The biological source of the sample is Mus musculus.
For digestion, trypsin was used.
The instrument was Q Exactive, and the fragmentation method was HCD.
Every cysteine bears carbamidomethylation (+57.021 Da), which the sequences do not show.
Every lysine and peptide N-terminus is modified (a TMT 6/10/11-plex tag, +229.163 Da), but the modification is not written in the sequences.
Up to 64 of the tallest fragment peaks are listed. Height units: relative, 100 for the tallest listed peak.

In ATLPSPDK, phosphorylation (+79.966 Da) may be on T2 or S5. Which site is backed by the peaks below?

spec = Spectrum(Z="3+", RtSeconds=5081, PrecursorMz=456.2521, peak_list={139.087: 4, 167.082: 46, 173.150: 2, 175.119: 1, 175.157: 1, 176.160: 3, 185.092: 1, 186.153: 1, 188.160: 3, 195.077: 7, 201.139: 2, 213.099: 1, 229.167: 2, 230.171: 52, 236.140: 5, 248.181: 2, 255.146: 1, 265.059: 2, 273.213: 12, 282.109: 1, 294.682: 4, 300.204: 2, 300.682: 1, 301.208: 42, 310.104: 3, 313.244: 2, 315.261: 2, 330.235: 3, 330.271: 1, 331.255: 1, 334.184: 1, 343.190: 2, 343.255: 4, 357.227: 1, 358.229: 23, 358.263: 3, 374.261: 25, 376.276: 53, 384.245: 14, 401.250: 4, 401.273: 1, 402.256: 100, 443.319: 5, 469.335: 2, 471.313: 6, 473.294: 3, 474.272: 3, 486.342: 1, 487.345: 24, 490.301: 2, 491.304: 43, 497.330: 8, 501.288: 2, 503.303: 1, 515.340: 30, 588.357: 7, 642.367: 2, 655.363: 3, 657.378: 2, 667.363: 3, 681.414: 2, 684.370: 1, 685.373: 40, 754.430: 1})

Judged by b2 at 402.256 and b3 at 515.340, the fit is to S5 and not to T2. With the modification at S5, the peptide reads ATLPS(+79.97)PDK.

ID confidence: 99%
Peaks accounted for:
- 230.171: tag ion
- 265.059: int PS(+79.97)
- 273.213: a1
- 294.682: y3++
- 301.208: b1
- 358.263: y1-H2O
- 374.261: a2
- 376.276: y1
- 384.245: b2-H2O
- 402.256: b2
- 473.294: y2-H2O
- 487.345: a3
- 491.304: y2
- 497.330: b3-H2O
- 515.340: b3
- 588.357: y3
- 657.378: y4-H3PO4
- 681.414: b5-H3PO4
- 754.430: y5-H3PO4